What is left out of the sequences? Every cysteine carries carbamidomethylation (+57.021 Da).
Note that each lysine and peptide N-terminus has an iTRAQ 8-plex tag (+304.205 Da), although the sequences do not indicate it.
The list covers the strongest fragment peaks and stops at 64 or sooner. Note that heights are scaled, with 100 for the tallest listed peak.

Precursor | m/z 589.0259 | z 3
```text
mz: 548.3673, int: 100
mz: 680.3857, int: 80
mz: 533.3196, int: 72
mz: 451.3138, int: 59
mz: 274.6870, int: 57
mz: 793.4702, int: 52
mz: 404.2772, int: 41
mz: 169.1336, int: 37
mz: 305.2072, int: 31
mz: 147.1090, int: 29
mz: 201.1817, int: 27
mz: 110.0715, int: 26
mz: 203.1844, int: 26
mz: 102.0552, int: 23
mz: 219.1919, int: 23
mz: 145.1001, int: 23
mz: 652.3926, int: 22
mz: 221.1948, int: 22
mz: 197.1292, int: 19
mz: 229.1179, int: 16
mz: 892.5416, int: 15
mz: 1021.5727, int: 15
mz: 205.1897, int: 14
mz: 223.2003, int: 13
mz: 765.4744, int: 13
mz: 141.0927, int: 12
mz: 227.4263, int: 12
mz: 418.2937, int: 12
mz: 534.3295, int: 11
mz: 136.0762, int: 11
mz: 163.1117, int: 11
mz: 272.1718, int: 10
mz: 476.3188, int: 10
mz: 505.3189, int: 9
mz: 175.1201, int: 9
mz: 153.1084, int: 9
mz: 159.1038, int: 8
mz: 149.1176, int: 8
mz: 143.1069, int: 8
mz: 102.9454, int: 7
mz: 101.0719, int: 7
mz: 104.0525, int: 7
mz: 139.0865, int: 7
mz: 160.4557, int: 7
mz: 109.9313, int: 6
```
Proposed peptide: VEFLVEPVPK
Certainty: near certain
Modifications: only the fixed ones; Molecular formula: C70[13C]14H137N17[15N]2O21; Intensity explained: 55%; Bonds covered: 8 of 9; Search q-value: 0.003
Assigned peaks:
- imm E, 102.0552
- internal VE, 229.1179
- y2++, 274.6870
- b1, 404.2772
- y1, 451.3138
- a2, 505.3189
- b2, 533.3196
- y2, 548.3673
- a3, 652.3926
- b3, 680.3857
- a4, 765.4744
- b4, 793.4702
- b5, 892.5416
- b6, 1021.5727

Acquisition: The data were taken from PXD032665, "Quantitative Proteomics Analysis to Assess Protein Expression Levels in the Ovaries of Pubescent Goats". Species sampled: Capra hircus. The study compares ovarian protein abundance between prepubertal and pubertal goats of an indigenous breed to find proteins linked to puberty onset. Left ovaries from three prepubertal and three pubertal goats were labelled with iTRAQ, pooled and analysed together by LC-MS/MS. Conditions of this sample: strain: Anhui white goat; material: ovary; itraq mix: prepubertal and pubertal ovaries. The enzyme used for digestion was trypsin. Which instrument? Q Exactive HF.